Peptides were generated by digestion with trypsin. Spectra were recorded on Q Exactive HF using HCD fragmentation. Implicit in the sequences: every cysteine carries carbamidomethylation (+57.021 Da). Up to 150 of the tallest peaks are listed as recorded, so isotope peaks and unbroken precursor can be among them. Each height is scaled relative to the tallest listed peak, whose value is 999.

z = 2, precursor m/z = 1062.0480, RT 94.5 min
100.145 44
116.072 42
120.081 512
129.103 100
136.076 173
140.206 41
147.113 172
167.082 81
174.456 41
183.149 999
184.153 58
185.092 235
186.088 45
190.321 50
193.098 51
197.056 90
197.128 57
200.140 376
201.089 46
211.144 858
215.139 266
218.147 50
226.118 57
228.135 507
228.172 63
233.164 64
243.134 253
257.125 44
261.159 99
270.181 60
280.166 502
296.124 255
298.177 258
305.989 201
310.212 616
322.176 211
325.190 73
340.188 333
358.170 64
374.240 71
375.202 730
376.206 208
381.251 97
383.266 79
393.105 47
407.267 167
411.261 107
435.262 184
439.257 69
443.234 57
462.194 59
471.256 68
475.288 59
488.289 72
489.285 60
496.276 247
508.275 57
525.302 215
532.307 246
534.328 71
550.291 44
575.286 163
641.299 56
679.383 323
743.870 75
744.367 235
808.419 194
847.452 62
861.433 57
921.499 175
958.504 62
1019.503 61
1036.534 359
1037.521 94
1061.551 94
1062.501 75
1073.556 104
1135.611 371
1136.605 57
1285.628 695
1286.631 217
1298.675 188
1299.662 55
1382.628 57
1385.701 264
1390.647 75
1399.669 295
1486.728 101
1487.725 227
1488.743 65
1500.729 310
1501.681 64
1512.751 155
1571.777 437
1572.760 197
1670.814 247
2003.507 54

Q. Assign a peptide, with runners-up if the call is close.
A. ELPIVADSYVDLEFGTGAVK
Confidence: 99%

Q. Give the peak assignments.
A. 147.113 [y1] | 374.240 [y4] | 475.288 [y5] | 532.307 [y6] | 679.383 [y7] | 808.419 [y8] | 921.499 [y9] | 1036.534 [y10] | 1135.611 [y11] | 1298.675 [y12] | 1385.701 [y13] | 1500.729 [y14] | 1571.777 [y15] | 1670.814 [y16] | 243.134 [b2] | 340.188 [b3] | 129.103 [y1-H2O] | 228.172 [y2-H2O] | 1019.503 [y10-NH3] | 322.176 [b3-H2O] | 435.262 [b4-H2O] | 534.328 [b5-H2O] | 215.139 [a2] | 228.135 [int(GAV)] | 310.212 [int(PIV)] | 381.251 [int(PIVA)] | 496.276 [int(PIVAD)] | 120.081 [Imm-F] | 136.076 [Imm-Y] | 1136.605 [y11 isotope]

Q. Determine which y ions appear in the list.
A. y1, y4, y5, y6, y7, y8, y9, y10, y11, y12, y13, y14, y15 and y16.

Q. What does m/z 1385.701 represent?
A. Assignment for m/z 1385.701: y13, i.e. the last 13 residues (SYVDLEFGTGAVK), charge 1+.